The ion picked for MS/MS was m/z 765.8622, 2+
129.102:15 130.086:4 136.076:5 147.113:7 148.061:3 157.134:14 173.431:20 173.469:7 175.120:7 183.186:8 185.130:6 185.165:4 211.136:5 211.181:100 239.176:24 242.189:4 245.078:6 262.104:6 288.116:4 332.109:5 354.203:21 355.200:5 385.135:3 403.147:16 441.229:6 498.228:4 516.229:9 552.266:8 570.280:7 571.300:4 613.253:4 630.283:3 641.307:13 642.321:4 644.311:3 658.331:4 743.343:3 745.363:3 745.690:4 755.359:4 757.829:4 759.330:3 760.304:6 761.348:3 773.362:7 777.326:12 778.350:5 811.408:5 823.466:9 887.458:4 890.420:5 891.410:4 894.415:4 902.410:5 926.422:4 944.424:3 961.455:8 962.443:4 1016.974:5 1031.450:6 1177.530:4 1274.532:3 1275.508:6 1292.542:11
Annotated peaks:
148.061 y1
157.134 internal-AL-CO
185.130 internal-AL
211.181 a2
239.176 b2
242.189 internal-LK
245.078 y2-NH3
262.104 y2
332.109 internal-DSE
354.203 b3
403.147 internal-DSEA
441.229 b4
516.229 internal-KEEE
552.266 b5-H2O
570.280 b5
641.307 b6
759.330 y6-H2O
760.304 y6-NH3
777.326 y6
890.420 y7
944.424 y8-NH3
961.455 y8
1177.530 y10
1274.532 y11-H2O
1275.508 y11-NH3
1292.542 y11
ID: [Delta:H(2)C(2)]-VIDSEALKEEENE (90%)
Intensity explained: 60%; Backbone bonds with an ion: 8 of 12; Source protein: Transcription termination/antitermination protein NusA (nusA, D5RDJ3); Protein positions: 345-357; Protein's organism: Fusobacterium nucleatum; Precursor neutral mass: 1529.710 Da

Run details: Organism of origin: Fusobacterium nucleatum subsp. nucleatum ATCC 23726. The sample: strain: ATCC 23726. Digestion of the proteins employed trypsin. Note that the data were acquired on Orbitrap Fusion with HCD fragmentation.